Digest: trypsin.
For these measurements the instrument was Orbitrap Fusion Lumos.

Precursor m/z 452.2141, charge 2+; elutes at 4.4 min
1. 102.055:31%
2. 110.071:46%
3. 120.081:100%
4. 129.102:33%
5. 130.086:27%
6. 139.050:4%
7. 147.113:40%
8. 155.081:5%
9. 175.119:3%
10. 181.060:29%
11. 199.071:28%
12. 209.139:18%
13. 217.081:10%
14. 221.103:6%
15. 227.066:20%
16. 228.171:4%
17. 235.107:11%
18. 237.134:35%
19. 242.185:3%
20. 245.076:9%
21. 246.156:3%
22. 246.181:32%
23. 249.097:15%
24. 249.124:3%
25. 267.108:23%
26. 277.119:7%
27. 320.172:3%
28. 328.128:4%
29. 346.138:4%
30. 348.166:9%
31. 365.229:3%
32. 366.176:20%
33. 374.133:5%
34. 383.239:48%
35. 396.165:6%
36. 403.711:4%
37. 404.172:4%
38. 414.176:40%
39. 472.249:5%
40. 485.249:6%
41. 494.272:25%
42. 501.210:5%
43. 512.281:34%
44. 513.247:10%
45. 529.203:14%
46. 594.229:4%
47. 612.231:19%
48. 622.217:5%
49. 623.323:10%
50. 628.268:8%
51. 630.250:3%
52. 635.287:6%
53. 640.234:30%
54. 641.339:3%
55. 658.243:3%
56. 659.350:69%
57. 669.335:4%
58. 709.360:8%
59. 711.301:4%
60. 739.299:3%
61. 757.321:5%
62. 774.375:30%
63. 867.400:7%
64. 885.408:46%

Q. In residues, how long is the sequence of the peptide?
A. 7 residues in total.

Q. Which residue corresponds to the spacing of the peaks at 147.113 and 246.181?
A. The difference is 99.068, which corresponds to valine (V), residue mass 99.068.

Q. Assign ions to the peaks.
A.
147.113,y1
246.181,y2
383.239,y3
512.281,y4
659.350,y5
774.375,y6
245.076,b2
658.243,b5
129.102,y1-H2O
130.086,y1-NH3
228.171,y2-H2O
365.229,y3-H2O
494.272,y4-H2O
641.339,y5-H2O
227.066,b2-H2O
374.133,b3-H2O
640.234,b5-H2O
739.299,b6-H2O
102.055,a1
217.081,a2
630.250,a5
209.139,internal-HV-CO
237.134,internal-HV
249.097,internal-EH-H2O
249.124,internal-FE-CO
267.108,internal-EH
277.119,internal-FE
348.166,internal-EHV-H2O
366.176,internal-EHV
396.165,internal-FEH-H2O
414.176,internal-FEH
513.247,internal-FEHV
529.203,internal-DFEH
110.071,immonium H
120.081,immonium F

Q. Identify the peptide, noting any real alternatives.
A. EDFEHVK
Confidence: 99%

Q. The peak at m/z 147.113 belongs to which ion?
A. Ion: y1. m/z: 147.113. Corresponds to the last residue (K), charge 1+.